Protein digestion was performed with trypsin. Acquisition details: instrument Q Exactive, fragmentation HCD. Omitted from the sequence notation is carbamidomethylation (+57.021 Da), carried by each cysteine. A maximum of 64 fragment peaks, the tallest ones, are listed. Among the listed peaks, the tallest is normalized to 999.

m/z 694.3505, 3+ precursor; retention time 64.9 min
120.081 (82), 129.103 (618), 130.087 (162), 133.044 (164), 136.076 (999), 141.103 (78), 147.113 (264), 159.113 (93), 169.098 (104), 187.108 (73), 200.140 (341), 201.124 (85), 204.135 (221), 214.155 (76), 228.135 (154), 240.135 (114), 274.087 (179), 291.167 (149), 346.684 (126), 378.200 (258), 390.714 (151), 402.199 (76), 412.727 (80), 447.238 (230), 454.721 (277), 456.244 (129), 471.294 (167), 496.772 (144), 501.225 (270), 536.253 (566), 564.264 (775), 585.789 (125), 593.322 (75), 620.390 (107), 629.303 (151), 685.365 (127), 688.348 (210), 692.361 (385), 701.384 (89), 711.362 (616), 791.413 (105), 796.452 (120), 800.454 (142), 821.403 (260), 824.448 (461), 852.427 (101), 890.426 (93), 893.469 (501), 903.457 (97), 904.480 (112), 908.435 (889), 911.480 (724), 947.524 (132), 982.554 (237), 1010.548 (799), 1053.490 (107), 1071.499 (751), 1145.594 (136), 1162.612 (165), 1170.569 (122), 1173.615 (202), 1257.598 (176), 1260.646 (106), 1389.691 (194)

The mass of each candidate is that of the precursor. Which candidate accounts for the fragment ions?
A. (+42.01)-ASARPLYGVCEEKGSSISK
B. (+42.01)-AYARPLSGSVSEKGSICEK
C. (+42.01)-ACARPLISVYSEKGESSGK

Choice C, (+42.01)-ACARPLISVYSEKGESSGK. Match counts for b and y ions: 1 for A, 4 for B and 29 for C.

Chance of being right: 99%
Annotated peaks: 129.103 y1-H2O, 130.087 y1-NH3, 133.044 imm(C(cam)), 136.076 imm(Y), 147.113 y1, 187.108 y2-NH3, 201.124 IS internal, 204.135 y2, 274.087 b2, 291.167 y3, 346.684 y7^2, 378.200 y4, 402.199 y8-H2O^2, 412.727 b7^2, 447.238 b8-H2O^2, 454.721 y9^2, 456.244 b8^2, 496.772 b9-H2O^2, 501.225 b4, 536.253 y10^2, 564.264 y6, 585.789 y11^2, 629.303 y12^2, 688.348 p-H2O^3, 692.361 y7, 711.362 b6, 796.452 a7, 821.403 y8, 824.448 b7, 852.427 b15^2, 890.426 y9-H2O, 893.469 b8-H2O, 904.480 y17^2, 908.435 y9, 911.480 b8, 982.554 a9, 1010.548 b9, 1053.490 y10-H2O, 1071.499 y10, 1170.569 y11, 1173.615 b10, 1257.598 y12, 1260.646 b11, 1389.691 b12